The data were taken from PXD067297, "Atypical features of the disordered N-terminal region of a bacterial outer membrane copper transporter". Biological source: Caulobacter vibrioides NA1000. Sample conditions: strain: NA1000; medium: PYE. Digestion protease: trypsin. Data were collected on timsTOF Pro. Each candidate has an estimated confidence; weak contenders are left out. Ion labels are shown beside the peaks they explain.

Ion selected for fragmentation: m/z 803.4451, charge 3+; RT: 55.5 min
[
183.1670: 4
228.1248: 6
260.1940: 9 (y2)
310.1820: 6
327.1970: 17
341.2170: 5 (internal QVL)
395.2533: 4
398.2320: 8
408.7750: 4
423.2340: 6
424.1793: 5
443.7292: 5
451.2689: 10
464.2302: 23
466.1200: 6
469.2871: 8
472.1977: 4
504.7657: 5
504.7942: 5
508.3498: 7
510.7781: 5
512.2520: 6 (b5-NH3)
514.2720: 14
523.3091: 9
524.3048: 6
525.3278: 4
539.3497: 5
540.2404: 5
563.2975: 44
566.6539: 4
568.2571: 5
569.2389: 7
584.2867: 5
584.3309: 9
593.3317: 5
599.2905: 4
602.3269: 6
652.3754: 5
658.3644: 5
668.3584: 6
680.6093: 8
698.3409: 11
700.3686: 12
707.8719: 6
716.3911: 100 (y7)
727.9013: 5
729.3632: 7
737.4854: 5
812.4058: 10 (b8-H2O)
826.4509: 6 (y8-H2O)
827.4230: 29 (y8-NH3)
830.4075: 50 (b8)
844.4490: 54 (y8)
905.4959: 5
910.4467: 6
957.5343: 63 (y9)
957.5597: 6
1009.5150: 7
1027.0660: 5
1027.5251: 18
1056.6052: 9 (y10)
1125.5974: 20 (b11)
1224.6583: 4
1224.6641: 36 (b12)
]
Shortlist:
1. LVGQMTAEPVVVQVLQGDNAVLK (prob. 0.90)
Modified residues: none
Chemical formula: C106H182N28O33S
Precursor error: -0.4 ppm
Explained intensity: 50%
Cleavages seen: 8 of 22
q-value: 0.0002
Protein match: Nucleoside diphosphate kinase (ndk, B8GW43)
Organism: Caulobacter vibrioides
Precursor neutral mass: 2407.313 Da
Peptide ends: one end was not made by the enzyme
Order not fixed by the main ion series: L1-E8, P9-V11, G17-V21, L22-K23